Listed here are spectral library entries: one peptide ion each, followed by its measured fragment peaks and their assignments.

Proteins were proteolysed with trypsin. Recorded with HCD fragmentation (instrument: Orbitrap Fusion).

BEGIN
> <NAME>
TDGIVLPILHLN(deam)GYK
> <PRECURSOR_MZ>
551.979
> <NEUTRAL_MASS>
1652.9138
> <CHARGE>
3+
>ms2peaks
  120.081|282
  129.066|185
  129.102|167 "y1-H2O+"
  130.065|111
  130.086|143 "y1-NH3+"
  136.076|214 "immonium Y"
  143.081|103
  143.118|252 "int GI-CO"
  145.097|90
  147.113|242 "y1+"
  171.076|263
  171.113|153 "int GI"
  173.385|118
  183.149|356 "int LP-CO"
  185.165|300 "int IV-CO"
  189.087|335 "a2+"
  201.123|136
  211.144|205 "int LP"
  213.160|166 "int IV"
  215.138|96
  217.082|606 "b2+"
  218.151|95
  232.112|97
  240.134|95
  242.149|93
  245.128|100
  251.150|91 "int LH"
  260.107|123
  270.181|347 "int GIV"
  274.103|723 "b3+"
  286.141|128 "int DGI"
  323.171|101
  324.229|125 "int LPI"
  341.181|312
  357.141|131
  359.191|259 "a4+"
  385.210|95 "int DGIV"
  387.188|110 "b4+"
  444.315|82
  461.287|98 "int PILH"
  482.224|240 "y4+"
  528.298|999 "y9++"
  549.849|86
  574.370|141 "int PILHL"
  584.840|168 "y10++"
  585.340|195 "y10++ isotope"
  595.309|134 "y5+"
  642.879|217
  645.723|83
  698.891|95
  707.397|299
  707.900|351
  732.366|348 "y6+"
  757.435|218
  824.372|87
  845.448|294 "y7+"
  873.452|87
  903.287|83
  909.484|90
  1010.465|84
  1012.758|86
  1055.585|599 "y9+"
  1089.546|84
  1168.676|141 "y10+"
END
Assignment confidence: highly likely, 95%

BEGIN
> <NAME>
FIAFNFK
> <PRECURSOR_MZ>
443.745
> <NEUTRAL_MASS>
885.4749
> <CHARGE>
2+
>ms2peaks
  120.081|999 "immonium F"
  127.075|50
  129.102|139 "y1-H2O+"
  130.065|31
  130.086|72 "y1-NH3+"
  136.076|192
  143.118|29
  147.113|151 "y1+"
  157.133|37 "int IA-CO"
  159.092|57
  170.060|49
  173.129|43
  173.386|47
  174.055|18
  175.119|116
  179.082|47
  183.113|17
  185.128|33 "int IA"
  185.165|18
  187.144|23
  191.118|63 "int AF-CO"
  197.128|36
  199.181|23
  201.123|38
  207.113|49
  211.145|31
  215.139|28
  217.098|18
  219.113|78 "int AF"
  230.057|20
  232.140|18
  233.151|18
  233.165|727 "a2+"
  234.124|119 "int FN-CO"
  244.165|40
  260.197|29
  261.159|69 "b2+"
  262.119|96 "int FN"
  276.170|34 "y2-H2O+"
  285.094|18
  294.181|195 "y2+"
  332.197|21 "b3+"
  333.155|182 "int AFN"
  341.709|32
  366.221|195
  391.199|62 "y3-NH3+"
  399.168|33
  401.288|22
  405.188|32
  408.224|156 "y3+"
  409.186|21 "int FNF"
  423.222|18
  435.203|29
  452.229|47
  470.334|49
  480.226|33 "int AFNF"
  538.265|22 "y4-NH3+"
  555.291|86 "y4+"
  566.257|19
  585.408|26
  626.329|557 "y5+"
  682.415|44
  699.451|33
  739.414|94 "y6+"
END
Assignment confidence: almost certain, 99%